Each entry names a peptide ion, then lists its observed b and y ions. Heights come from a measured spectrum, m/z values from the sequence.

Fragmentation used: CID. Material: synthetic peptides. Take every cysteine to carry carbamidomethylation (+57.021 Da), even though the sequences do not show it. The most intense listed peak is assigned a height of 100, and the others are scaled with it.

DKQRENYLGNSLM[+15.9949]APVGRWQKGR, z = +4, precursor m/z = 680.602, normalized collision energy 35
225.4626 1 "y5^3"
232.1404 1 "y2"
244.1292 1 "b2"
264.6481 1 "b4^2"
277.4963 1 "y6^3"
312.1508 1 "b7^3"
329.1694 1 "b5^2"
329.5263 1 "y8^3"
360.2354 1 "y3"
361.8772 1 "y9^3"
368.8526 1 "b9^3"
372.1878 1 "b3"
385.5562 1 "y10^3"
386.1908 2 "b6^2"
406.8669 1 "b10^3"
415.7408 1 "y6^2"
444.2516 2 "y7^2"
467.7225 6 "b7^2"
472.2627 4 "y12^3"
473.5723 1 "b12^3"
488.2939 1 "y4"
493.7858 2 "y8^2"
522.5840 1 "b13^3"
524.2645 19 "b8^2"
528.2889 2 "b4"
539.2877 4 "y14^3"
542.3121 10 "y9^2"
546.2631 3 "b14^3"
552.7753 6 "b9^2"
558.2949 2 "y15^3"
577.8307 13 "y10^2"
578.6140 9 "b15^3"
595.9896 6 "y16^3"
609.7968 6 "b10^2"
611.6368 2 "b16^3"
630.6440 3 "b17^3"
650.3440 5 "y17^3"
651.3484 47 "y11^2"
653.3127 12 "b11^2"
657.3315 6 "b5"
674.3733 2 "y5"
688.3583 1 "y18^3"
707.8904 23 "y12^2"
709.8548 7 "b12^2"
731.3725 1 "y19^3"
744.7042 1 "b19^3"
751.4064 24 "y13^2"
771.3744 4 "b6"
783.3725 9 "b13^2"
783.4062 9 "y20^3"
787.3903 3 "b20^3"
808.4279 21 "y14^2"
818.8911 4 "b14^2"
826.0924 9 "y21^3"
830.4744 2 "y6"
836.9387 100 "y15^2"
867.4174 2 "b15^2"
868.7907 1 "y22^3"
887.4958 1 "y7"
893.4807 18 "y16^2"
934.4377 6 "b7"
945.4623 1 "b17^2"
975.0123 2 "y17^2"
986.5643 1 "y8"
1023.5129 1 "b18^2"
1047.5217 3 "b8"
1083.6171 1 "y9"
1096.5551 1 "y19^2"
1104.5432 2 "b9"
1116.5526 1 "b19^2"
1154.6542 1 "y10"
1174.6057 1 "y20^2"
1180.5819 1 "b20^2"
1218.5862 1 "b10"
1244.6293 1 "b21^2"
1301.6896 1 "y11"
1305.6182 1 "b11"
1418.7023 1 "b12"
1501.8057 1 "y13"
1636.7748 1 "b14"

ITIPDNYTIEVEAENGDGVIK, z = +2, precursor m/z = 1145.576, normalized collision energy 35
359.2653 1 "y3"
416.2867 3 "y4"
540.3028 1 "b5"
588.3351 3 "y6"
630.3093 1 "y12^2"
654.3457 1 "b6"
702.3781 8 "y7"
737.3752 1 "y14^2"
817.4091 3 "b7"
818.9069 2 "y15^2"
831.4207 7 "y8"
875.9283 2 "y16^2"
902.4578 17 "y9"
918.4567 2 "b8"
981.9682 100 "y18^2"
1031.5004 33 "y10"
1031.5408 33 "b9"
1038.5103 31 "y19^2"
1130.5688 14 "y11"
1160.5834 1 "b10"
1259.6113 33 "y12"
1259.6519 33 "b11"
1372.6954 10 "y13"
1388.6943 1 "b12"
1473.7432 26 "y14"
1636.8065 3 "y15"
1702.8170 1 "b15"
1750.8494 1 "y16"
1874.8655 3 "b17"
1962.9291 10 "y18"

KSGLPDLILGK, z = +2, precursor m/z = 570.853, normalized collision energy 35
204.1343 11 "y2"
216.1343 4 "b2"
273.1557 1 "b3"
317.2183 17 "y3"
329.7103 1 "y6^2"
356.2054 1 "b7^2"
378.2367 2 "y7^2"
386.2398 17 "b4"
412.7475 1 "b8^2"
430.3024 4 "y4"
434.7787 1 "y8^2"
483.2926 1 "b5"
497.8002 1 "b10^2"
543.3865 27 "y5"
598.3195 19 "b6"
658.4134 2 "y6"
711.4036 6 "b7"
755.4662 84 "y7"
824.4876 22 "b8"
868.5502 4 "y8"
925.5717 28 "y9"
937.5717 26 "b9"
994.5931 16 "b10"
1012.6037 100 "y10"

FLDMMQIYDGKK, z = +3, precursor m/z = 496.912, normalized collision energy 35
147.1128 1 "y1"
166.6183 1 "y3^2"
224.1317 1 "y4^2"
261.1598 7 "b2"
275.2078 1 "y2"
305.6634 1 "y5^2"
332.2292 2 "y3"
362.2054 2 "y6^2"
376.1867 2 "b3"
426.2347 2 "y7^2"
447.2562 4 "y4"
491.7549 1 "y8^2"
507.2272 1 "b4"
557.2752 6 "y9^2"
610.3195 6 "y5"
614.7887 100 "y10^2"
638.2676 4 "b5"
671.3307 18 "y11^2"
671.8121 18 "b11^2"
723.4036 4 "y6"
766.3262 3 "b6"
851.4622 1 "y7"
879.4103 1 "b7"
982.5026 1 "y8"
1042.4736 1 "b8"
1157.5006 1 "b9"

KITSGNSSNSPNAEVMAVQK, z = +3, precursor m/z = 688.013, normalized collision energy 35
223.1421 1 "y4^2"
242.1863 1 "b2"
244.1474 3 "b5^2"
275.1714 7 "y2"
301.1689 2 "b6^2"
338.1965 1 "y6^2"
343.2340 6 "b3"
374.2398 12 "y3"
388.2009 3 "b8^2"
402.7178 3 "y7^2"
430.2660 3 "b4"
438.2364 4 "y8^2"
445.2223 27 "b9^2"
445.2769 27 "y4"
487.2875 4 "b5"
488.7383 30 "b10^2"
495.2579 2 "y9^2"
537.2647 7 "b11^2"
543.7842 100 "y10^2"
576.3174 47 "y5"
587.3002 20 "y11^2"
594.2862 17 "b12^2"
601.3304 10 "b6"
629.8047 27 "b13^2"
644.3217 15 "y12^2"
675.3858 49 "y6"
687.8377 1 "y13^2"
694.3260 2 "b14^2"
731.3538 9 "y14^2"
743.8602 30 "b15^2"
775.3945 7 "b8"
788.3752 4 "y15^2"
804.4284 41 "y7"
809.3805 17 "b16^2"
844.8990 13 "b17^2"
860.4020 12 "y17^2"
875.4655 34 "y8"
889.4374 17 "b9"
894.4332 21 "b18^2"
910.9258 5 "y18^2"
958.4625 23 "b19^2"
967.4678 2 "y19^2"
976.4694 48 "b10"
989.5084 9 "y9"
1073.5222 1 "b11"
1086.5612 22 "y10"
1173.5933 3 "y11"
1187.5651 2 "b12"
1258.6022 1 "b13"
1287.6361 1 "y12"
1387.6448 1 "b14"
1486.7133 1 "b15"

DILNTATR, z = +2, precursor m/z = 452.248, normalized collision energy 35
175.1190 5 "y1"
229.1183 46 "b2"
276.1666 7 "y2"
281.6508 1 "y5^2"
338.1928 11 "y6^2"
342.2024 20 "b3"
347.2037 10 "y3"
448.2514 3 "y4"
456.2453 1 "b4"
557.2930 42 "b5"
562.2944 48 "y5"
628.3301 3 "b6"
675.3784 100 "y6"
729.3777 2 "b7"
788.4625 1 "y7"

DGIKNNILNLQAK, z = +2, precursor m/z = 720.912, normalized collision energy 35
218.1499 3 "y2"
286.1397 3 "b3"
346.2085 5 "y3"
378.2060 1 "b7^2"
400.2554 1 "y7^2"
414.2347 1 "b4"
434.7480 1 "b8^2"
457.2769 1 "y8^2"
459.2926 8 "y4"
514.2984 1 "y9^2"
528.2776 9 "b5"
548.3115 4 "b10^2"
573.3355 19 "y5"
578.3458 40 "y10^2"
612.3408 1 "b11^2"
634.8879 7 "y11^2"
642.3206 4 "b6"
647.8593 4 "b12^2"
663.3986 100 "y12^2"
686.4196 28 "y6"
755.4046 9 "b7"
799.5036 10 "y7"
868.4887 7 "b8"
913.5466 21 "y8"
982.5316 4 "b9"
1027.5895 59 "y9"
1095.6157 8 "b10"
1155.6844 9 "y10"
1223.6743 5 "b11"
1268.7686 1 "y11"
1294.7114 9 "b12"
1325.7899 1 "y12"

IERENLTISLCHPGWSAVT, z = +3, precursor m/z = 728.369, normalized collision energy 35
219.1339 1 "y2"
243.1339 1 "b2"
290.1711 1 "y3"
377.2031 2 "y4"
378.2060 1 "b6^2"
399.2350 1 "b3"
428.7298 1 "b7^2"
485.2718 2 "b8^2"
528.2776 2 "b4"
528.7878 2 "b9^2"
563.2824 2 "y5"
564.2687 2 "y10^2"
585.3299 4 "b10^2"
607.7848 3 "y11^2"
620.3038 3 "y6"
642.3206 2 "b5"
664.3268 3 "y12^2"
665.3452 4 "b11^2"
714.8506 4 "y13^2"
717.3566 5 "y7"
733.8746 1 "b12^2"
755.4046 2 "b6"
771.3927 1 "y14^2"
782.4011 1 "b13^2"
810.9117 2 "b14^2"
828.4141 1 "y15^2"
854.4155 3 "y8"
856.4523 2 "b7"
969.5364 3 "b8"
970.9860 2 "y17^2"
982.9860 100 "b17^2"
1014.4462 3 "y9"
1035.5073 1 "y18^2"
1056.5684 1 "b9"
1127.5303 1 "y10"
1169.6525 1 "b10"
1214.5623 1 "y11"
1327.6464 1 "y12"
1329.6831 1 "b11"
1428.6940 1 "y13"
1466.7421 1 "b12"

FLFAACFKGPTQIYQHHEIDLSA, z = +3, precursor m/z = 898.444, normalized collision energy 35
261.1598 10 "b2"
290.1711 5 "y3"
405.1980 6 "y4"
408.2282 18 "b3"
461.2249 2 "y8^2"
479.2653 8 "b4"
493.2519 2 "b8^2"
518.2820 6 "y5"
521.7626 2 "b9^2"
525.2542 5 "y9^2"
550.3024 14 "b5"
570.2889 3 "b10^2"
620.8128 6 "b11^2"
647.3246 5 "y6"
663.3279 8 "y11^2"
684.8421 14 "b12^2"
710.3331 27 "b6"
727.3572 13 "y12^2"
741.3841 19 "b13^2"
777.8810 15 "y13^2"
784.3835 18 "y7"
822.9158 9 "b14^2"
826.4073 15 "y14^2"
854.9181 34 "y15^2"
857.4014 39 "b7"
886.9451 46 "b15^2"
918.9656 12 "y16^2"
921.4424 17 "y8"
955.4745 8 "b16^2"
985.4964 18 "b8"
992.4998 18 "y17^2"
1024.0040 11 "b17^2"
1042.5179 10 "b9"
1049.5011 9 "y9"
1072.5151 100 "y18^2"
1088.5253 35 "b18^2"
1108.0337 47 "y19^2"
1139.5707 4 "b10"
1145.0673 90 "b19^2"
1212.5643 23 "y10"
1240.6183 6 "b11"
1273.6284 9 "y22^2"
1302.6388 2 "b22^2"
1325.6484 7 "y11"
1368.6769 5 "b12"
1453.7070 2 "y12"
1481.7610 4 "b13"
1651.8075 1 "y14"
1909.9418 1 "b16"

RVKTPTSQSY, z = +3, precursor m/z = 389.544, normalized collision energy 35
182.0812 18 "y1"
243.1634 1 "b4^2"
256.1768 1 "b2"
269.1132 3 "y2"
291.6897 1 "b5^2"
342.2136 2 "b6^2"
397.1718 1 "y3"
449.7589 9 "b8^2"
456.2271 1 "y8^2"
485.3195 7 "b4"
493.2749 100 "b9^2"
505.7613 1 "y9^2"
582.3722 1 "b5"
682.3043 1 "y6"
683.4199 1 "b6"
770.4519 1 "b7"
783.3519 1 "y7"

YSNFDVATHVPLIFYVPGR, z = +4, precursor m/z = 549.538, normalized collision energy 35
165.1002 2 "y3^2"
175.1190 4 "y1"
214.6344 6 "y4^2"
232.1404 2 "y2"
251.1026 2 "b2"
296.1661 10 "y5^2"
329.1932 100 "y3"
365.1456 2 "b3"
369.7003 53 "y6^2"
426.2423 8 "y7^2"
428.2616 44 "y4"
433.2520 3 "y11^3"
466.9346 3 "y12^3"
482.7844 7 "y8^2"
490.6136 8 "y13^3"
512.2140 15 "b4"
518.2302 12 "b9^2"
531.3107 66 "y9^2"
561.9788 4 "y15^3"
567.7643 5 "b10^2"
580.8450 3 "y10^2"
591.3250 63 "y5"
627.2409 4 "b5"
649.0159 5 "y17^3"
649.3744 5 "y11^2"
672.8328 34 "b12^2"
678.0266 5 "y18^3"
699.8983 5 "y12^2"
726.3093 2 "b6"
729.3748 95 "b13^2"
735.4168 2 "y13^2"
738.3933 19 "y6"
784.9510 4 "y14^2"
797.3464 1 "b7"
802.9090 58 "b14^2"
842.4645 1 "y15^2"
851.4774 1 "y7"
884.4407 48 "b15^2"
898.3941 1 "b8"
933.9749 3 "b16^2"
964.5615 1 "y8"
982.5013 1 "b17^2"
1016.5362 1 "y18^2"
1061.6143 1 "y9"
1134.5215 1 "b10"
1160.6826 1 "y10"
1604.8108 1 "b14"

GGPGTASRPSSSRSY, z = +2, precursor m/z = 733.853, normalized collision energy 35
212.1030 1 "b3"
269.1132 5 "y2"
269.1244 5 "b4"
370.1721 3 "b5"
391.2012 1 "b9^2"
392.1852 1 "y7^2"
425.2143 3 "y3"
441.2092 4 "b6"
470.2358 4 "y8^2"
512.2463 8 "y4"
521.7493 4 "b12^2"
528.2413 4 "b7"
549.2703 9 "y10^2"
599.7942 53 "y11^2"
599.7998 53 "b13^2"
628.3049 4 "y12^2"
643.3158 47 "b14^2"
676.8313 14 "y13^2"
684.3423 67 "b8"
686.3104 11 "y6"
705.3420 4 "y14^2"
781.3951 1 "b9"
783.3632 100 "y7"
868.4272 4 "b10"
939.4643 2 "y8"
955.4592 4 "b11"
1026.4963 2 "y9"
1042.4912 5 "b12"
1097.5334 1 "y10"
1198.5811 1 "y11"
1198.5923 1 "b13"